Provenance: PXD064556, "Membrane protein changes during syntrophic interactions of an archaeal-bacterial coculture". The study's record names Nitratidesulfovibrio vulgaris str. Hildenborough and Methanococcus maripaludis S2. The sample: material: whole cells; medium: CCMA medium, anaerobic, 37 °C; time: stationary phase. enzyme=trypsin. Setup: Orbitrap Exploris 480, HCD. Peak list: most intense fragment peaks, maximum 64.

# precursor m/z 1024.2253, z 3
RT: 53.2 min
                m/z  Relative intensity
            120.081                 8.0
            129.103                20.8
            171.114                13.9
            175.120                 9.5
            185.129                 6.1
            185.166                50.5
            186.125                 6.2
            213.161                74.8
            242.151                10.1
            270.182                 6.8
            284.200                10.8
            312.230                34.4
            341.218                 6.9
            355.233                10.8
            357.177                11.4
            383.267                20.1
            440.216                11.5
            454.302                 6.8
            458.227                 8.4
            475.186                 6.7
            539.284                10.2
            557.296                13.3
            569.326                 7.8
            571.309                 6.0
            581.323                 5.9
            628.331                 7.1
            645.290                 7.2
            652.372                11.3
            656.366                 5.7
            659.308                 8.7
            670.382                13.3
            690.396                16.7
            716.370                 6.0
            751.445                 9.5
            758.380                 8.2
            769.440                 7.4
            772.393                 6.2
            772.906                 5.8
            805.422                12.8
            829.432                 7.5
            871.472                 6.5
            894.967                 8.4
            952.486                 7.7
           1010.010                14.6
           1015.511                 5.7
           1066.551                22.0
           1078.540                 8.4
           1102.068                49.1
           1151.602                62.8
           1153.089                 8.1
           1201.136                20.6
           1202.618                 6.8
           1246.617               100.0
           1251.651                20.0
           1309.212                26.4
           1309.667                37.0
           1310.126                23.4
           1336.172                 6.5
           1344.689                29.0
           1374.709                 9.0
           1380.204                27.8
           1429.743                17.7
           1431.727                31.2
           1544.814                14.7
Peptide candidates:
* LVVAADTVVALDDMILGKPASADDALSMLR, probability 90%
Modifications: none | Chemical formula: C133H228N34O44S2 | Organism: Nitratidesulfovibrio vulgaris | Measured neutral mass: 3069.654 Da
Labelled peaks: 175.12 y1 | 690.40 y6 | 805.42 y7 | 1078.54 y10 | 1246.62 y12 | 1374.71 y13 | 1431.73 y14 | 716.37 y14++ | 1544.81 y15 | 772.91 y15++ | 894.97 y17++ | 952.49 y18++ | 1010.01 y19++ | 1066.55 y20++ | 1102.07 y21++ | 1151.60 y22++ | 1201.14 y23++ | 1251.65 y24++ | 1344.69 y26++ | 1380.20 y27++ | 1429.74 y28++ | 213.16 b2 | 312.23 b3 | 383.27 b4 | 454.30 b5 | 569.33 b6 | 670.38 b7 | 769.44 b8 | 1336.17 y26-NH3++ | 652.37 b7-H2O | 751.45 b8-H2O | 185.17 a2 | 171.11 int(VA) | 185.13 int(AL) | 186.13 int(GK) | 242.15 int(VAA) | 270.18 int(VVA) | 284.20 int(VAL) | 341.22 int(VVAA) | 357.18 int(VAAD) | 475.19 int(LDDM)